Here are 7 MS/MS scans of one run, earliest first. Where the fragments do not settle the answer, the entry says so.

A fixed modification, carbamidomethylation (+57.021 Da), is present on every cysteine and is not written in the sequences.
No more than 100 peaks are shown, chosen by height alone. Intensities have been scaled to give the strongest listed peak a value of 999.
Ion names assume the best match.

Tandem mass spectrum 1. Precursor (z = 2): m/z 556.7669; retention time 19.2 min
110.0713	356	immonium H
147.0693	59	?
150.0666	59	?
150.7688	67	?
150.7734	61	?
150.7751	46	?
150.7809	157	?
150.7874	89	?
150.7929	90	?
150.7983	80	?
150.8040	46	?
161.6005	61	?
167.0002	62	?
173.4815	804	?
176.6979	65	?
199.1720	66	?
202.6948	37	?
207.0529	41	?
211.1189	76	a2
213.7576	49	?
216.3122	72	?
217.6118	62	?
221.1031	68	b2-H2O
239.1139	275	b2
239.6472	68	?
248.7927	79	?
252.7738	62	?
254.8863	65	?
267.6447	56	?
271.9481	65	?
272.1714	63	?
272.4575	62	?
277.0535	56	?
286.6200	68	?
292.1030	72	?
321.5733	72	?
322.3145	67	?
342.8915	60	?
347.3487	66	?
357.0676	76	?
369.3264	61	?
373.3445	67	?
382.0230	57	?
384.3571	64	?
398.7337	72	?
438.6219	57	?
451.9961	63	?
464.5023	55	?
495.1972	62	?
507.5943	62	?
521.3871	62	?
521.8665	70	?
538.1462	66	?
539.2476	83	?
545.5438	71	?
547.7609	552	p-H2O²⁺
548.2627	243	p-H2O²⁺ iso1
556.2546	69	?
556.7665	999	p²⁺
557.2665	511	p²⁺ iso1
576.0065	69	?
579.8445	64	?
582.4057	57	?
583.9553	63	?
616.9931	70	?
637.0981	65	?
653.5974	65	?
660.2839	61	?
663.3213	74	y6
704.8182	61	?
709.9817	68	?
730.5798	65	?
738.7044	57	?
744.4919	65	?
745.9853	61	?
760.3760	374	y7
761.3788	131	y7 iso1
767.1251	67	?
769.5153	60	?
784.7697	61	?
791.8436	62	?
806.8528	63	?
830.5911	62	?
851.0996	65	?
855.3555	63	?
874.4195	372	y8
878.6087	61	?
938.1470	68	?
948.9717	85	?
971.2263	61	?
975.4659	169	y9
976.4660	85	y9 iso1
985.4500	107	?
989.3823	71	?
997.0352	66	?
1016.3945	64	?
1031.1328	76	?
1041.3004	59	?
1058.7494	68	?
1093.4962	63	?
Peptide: HTNPCGIASR
Conf.: strong, 90%
Competing matches: none
Protein match: MGS-like domain-containing protein (CHLRE_12g537581v5, A0A2K3D597)
Taxon: Chlamydomonas reinhardtii
Observed mass: 1111.519 Da

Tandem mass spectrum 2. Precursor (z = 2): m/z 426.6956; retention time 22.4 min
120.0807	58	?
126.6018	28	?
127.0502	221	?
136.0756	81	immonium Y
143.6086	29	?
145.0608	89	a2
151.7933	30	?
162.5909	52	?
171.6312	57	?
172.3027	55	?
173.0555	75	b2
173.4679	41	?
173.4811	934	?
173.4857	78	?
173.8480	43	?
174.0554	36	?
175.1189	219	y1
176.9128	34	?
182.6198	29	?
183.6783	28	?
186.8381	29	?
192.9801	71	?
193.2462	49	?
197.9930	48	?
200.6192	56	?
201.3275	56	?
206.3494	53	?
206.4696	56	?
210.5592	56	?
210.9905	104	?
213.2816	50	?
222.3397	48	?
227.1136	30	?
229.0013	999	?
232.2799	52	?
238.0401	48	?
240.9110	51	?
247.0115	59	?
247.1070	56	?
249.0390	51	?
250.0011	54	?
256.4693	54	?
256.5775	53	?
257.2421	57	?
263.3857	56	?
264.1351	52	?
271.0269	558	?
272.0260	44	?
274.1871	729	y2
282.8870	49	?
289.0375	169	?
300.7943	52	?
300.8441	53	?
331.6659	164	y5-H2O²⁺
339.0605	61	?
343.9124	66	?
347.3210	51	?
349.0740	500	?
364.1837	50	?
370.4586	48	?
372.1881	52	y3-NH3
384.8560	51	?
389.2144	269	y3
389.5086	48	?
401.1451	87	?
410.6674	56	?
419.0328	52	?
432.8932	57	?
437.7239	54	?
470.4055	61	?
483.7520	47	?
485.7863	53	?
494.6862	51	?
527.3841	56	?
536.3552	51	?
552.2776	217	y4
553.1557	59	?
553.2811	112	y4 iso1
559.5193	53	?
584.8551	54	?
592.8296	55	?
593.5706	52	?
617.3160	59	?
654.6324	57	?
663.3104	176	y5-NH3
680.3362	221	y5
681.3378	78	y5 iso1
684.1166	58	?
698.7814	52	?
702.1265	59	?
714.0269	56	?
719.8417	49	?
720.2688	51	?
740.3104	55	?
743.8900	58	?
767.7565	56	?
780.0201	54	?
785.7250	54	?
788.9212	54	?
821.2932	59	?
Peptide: GDQYDVR
Conf.: very strong, 99%
Competing matches: none
Protein match: Uncharacterized protein (CHLRE_11g481500v5, A0A2K3D8R8)
Taxon: Chlamydomonas reinhardtii
Observed mass: 851.377 Da

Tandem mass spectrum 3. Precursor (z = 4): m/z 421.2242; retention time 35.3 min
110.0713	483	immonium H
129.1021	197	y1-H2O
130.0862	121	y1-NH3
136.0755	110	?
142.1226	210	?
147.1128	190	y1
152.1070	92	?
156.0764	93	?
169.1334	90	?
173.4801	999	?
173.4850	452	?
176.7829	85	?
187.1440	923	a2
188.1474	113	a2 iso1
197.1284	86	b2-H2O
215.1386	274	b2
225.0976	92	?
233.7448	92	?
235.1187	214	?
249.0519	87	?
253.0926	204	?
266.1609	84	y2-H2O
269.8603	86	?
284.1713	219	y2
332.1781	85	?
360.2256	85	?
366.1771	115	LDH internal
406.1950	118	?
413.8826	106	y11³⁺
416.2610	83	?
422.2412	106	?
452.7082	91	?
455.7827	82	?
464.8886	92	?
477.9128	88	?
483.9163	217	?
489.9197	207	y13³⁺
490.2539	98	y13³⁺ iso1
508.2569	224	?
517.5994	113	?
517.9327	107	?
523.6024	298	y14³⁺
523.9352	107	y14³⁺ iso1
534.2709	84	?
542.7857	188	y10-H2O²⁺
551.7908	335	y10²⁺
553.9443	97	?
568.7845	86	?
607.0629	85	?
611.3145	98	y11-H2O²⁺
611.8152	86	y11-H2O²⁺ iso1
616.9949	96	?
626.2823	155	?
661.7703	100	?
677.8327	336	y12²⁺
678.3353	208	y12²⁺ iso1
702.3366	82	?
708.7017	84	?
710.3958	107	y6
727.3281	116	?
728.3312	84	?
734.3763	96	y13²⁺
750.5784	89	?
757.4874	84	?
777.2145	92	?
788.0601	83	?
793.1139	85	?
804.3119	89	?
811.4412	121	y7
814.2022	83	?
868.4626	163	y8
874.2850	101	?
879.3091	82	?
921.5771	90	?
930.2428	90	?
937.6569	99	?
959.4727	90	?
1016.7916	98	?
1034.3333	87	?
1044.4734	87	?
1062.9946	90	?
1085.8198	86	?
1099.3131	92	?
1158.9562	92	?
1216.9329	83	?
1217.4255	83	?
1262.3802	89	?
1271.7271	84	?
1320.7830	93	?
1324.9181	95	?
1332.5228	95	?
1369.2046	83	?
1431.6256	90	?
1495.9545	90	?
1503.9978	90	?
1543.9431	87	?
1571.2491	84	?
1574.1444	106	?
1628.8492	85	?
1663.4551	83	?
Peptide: LTLDHPHGTANQLHK
Conf.: very strong, 99%
Competing matches: none
Protein match: Uncharacterized protein (CHLRE_12g513950v5, A8JHB2)
Taxon: Chlamydomonas reinhardtii
Observed mass: 1680.868 Da

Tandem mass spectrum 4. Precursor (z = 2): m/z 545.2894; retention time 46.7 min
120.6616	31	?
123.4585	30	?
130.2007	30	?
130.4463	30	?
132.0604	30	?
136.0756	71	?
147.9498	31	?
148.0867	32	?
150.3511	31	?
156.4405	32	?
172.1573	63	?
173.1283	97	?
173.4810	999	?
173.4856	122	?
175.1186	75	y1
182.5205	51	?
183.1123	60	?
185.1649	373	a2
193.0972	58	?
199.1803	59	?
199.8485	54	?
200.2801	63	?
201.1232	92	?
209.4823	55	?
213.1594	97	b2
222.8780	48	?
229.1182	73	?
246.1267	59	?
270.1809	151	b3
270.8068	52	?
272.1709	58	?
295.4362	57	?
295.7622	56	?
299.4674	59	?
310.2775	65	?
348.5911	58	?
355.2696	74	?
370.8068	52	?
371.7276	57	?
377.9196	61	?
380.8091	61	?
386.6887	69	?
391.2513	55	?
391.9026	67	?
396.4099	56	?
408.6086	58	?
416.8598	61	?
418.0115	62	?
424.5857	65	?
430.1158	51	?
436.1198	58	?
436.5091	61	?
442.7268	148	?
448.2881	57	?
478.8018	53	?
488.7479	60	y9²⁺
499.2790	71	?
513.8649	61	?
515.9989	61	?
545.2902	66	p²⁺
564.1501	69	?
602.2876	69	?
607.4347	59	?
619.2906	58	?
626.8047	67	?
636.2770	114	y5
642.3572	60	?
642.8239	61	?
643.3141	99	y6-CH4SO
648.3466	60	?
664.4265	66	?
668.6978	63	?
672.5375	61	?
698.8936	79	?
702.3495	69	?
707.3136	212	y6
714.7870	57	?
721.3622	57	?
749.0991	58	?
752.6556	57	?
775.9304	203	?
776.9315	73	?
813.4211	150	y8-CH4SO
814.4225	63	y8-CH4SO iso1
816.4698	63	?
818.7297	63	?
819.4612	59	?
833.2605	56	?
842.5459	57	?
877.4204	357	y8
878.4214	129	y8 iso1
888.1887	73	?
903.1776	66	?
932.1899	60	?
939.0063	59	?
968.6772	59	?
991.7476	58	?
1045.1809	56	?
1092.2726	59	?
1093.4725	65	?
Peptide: LVGLAQDM[Oxidation]AR
Conf.: very strong, 99%
Competing matches: none
Protein match: Protein kinase domain-containing protein (CHLRE_08g384900v5, A0A2K3DIA9)
Taxon: Chlamydomonas reinhardtii
Observed mass: 1088.564 Da

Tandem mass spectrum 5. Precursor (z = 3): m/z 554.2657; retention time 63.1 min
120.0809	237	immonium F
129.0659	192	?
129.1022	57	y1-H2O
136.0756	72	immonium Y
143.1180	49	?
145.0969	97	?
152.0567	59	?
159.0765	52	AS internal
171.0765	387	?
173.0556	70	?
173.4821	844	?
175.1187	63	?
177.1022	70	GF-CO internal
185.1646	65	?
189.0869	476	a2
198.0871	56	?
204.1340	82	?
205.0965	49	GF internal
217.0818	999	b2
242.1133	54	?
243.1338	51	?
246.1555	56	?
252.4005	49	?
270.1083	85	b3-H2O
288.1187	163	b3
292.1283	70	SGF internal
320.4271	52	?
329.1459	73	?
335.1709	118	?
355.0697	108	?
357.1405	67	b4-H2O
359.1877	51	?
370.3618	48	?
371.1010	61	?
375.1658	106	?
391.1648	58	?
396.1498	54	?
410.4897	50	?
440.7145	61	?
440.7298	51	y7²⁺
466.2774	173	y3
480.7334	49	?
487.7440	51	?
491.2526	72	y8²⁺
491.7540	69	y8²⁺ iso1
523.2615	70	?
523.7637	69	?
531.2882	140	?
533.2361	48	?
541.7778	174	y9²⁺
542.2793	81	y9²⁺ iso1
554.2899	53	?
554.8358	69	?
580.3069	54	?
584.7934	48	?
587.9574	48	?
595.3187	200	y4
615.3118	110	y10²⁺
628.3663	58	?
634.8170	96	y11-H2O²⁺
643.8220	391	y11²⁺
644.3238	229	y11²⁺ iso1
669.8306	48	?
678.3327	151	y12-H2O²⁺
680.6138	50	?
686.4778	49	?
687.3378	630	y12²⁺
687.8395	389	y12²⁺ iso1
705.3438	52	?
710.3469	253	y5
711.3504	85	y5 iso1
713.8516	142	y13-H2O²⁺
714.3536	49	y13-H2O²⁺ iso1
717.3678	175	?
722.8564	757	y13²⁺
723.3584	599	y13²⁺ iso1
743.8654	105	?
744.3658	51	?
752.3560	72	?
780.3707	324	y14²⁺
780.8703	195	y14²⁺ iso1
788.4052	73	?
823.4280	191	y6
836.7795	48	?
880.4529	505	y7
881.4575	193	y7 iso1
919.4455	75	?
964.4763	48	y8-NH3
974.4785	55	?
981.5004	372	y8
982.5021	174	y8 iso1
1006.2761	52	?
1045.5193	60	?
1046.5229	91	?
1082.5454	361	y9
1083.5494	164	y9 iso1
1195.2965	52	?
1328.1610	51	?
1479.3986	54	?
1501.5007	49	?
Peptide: TDASGFTTGLDEYRK
Conf.: very strong, 99%
Competing matches: none
Protein match: NECAP PHear domain-containing protein (CHLRE_13g580500v5, A0A2K3D0C1)
Taxon: Chlamydomonas reinhardtii
Observed mass: 1659.775 Da

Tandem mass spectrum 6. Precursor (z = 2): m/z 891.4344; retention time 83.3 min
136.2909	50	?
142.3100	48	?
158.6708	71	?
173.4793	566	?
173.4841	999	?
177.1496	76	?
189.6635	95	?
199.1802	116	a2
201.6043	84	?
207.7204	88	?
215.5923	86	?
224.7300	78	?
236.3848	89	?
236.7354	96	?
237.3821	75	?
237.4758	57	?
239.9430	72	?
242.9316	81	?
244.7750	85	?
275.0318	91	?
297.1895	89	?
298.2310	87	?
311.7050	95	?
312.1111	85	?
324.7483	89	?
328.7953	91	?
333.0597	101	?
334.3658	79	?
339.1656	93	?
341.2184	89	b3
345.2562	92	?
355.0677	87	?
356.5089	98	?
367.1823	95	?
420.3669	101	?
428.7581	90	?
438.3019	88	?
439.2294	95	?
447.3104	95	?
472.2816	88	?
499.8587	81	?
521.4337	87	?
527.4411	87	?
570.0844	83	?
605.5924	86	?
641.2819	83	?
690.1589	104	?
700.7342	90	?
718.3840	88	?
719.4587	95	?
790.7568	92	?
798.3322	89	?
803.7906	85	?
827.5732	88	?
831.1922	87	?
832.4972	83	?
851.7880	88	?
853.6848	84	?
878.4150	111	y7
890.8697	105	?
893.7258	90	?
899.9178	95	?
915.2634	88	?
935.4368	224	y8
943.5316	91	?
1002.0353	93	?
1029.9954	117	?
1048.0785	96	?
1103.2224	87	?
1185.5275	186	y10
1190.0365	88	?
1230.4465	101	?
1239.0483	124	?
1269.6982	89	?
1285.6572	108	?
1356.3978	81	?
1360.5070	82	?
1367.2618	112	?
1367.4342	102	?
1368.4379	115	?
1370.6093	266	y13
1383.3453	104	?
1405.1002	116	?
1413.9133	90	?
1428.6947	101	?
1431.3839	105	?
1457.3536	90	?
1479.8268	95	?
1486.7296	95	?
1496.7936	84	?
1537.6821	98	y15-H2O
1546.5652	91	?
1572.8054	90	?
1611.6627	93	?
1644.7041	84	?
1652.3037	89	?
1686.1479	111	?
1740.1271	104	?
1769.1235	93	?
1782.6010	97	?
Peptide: LLNAGGASYGPAWEGYR
Conf.: strong, 90%
Competing matches: none
Protein match: Peptidase M14 domain-containing protein (CHLRE_13g565600v5, A0A2K3CZD0)
Taxon: Chlamydomonas reinhardtii
Observed mass: 1780.854 Da

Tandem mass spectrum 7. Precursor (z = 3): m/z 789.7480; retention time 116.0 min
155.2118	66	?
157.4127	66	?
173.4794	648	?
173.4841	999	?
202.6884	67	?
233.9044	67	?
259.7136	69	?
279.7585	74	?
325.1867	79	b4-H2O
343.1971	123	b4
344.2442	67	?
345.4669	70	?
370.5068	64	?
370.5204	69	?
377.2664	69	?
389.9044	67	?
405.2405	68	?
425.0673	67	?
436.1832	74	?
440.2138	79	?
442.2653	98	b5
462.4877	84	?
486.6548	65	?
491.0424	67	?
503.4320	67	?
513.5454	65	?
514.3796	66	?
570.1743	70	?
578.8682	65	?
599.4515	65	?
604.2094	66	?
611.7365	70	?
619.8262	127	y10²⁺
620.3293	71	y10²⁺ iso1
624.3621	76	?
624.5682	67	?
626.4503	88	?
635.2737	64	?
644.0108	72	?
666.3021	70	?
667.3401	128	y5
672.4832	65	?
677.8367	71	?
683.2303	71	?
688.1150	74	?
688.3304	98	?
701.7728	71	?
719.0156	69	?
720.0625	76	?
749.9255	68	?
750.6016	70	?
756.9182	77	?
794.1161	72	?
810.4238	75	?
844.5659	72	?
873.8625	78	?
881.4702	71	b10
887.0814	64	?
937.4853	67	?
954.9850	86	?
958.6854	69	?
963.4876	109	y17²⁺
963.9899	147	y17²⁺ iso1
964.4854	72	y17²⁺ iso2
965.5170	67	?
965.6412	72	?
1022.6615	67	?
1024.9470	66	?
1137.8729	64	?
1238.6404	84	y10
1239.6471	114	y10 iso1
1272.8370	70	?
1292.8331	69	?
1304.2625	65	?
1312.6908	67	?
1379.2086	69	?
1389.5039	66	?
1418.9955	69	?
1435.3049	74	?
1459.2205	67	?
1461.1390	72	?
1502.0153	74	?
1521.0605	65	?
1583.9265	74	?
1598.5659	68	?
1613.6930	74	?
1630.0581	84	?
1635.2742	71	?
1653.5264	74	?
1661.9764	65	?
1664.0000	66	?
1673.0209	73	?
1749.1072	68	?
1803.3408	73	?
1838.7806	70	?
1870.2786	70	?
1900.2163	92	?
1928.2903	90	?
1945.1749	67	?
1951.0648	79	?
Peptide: ISAAVPAGVDFTPLM[Oxidation]TLYLTDR
Conf.: weak, 60%
Competing matches: none
Observed mass: 2366.222 Da

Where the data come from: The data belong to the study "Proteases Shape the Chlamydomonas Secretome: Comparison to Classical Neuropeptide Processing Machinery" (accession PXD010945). Sample: Chlamydomonas reinhardtii. Sample details: material: soluble secretome of mating gametes; extract: SDS-PAGE gel slice, tryptic digest. Proteins were subjected to digestion with trypsin. Which instrument and fragmentation? Orbitrap Fusion and HCD.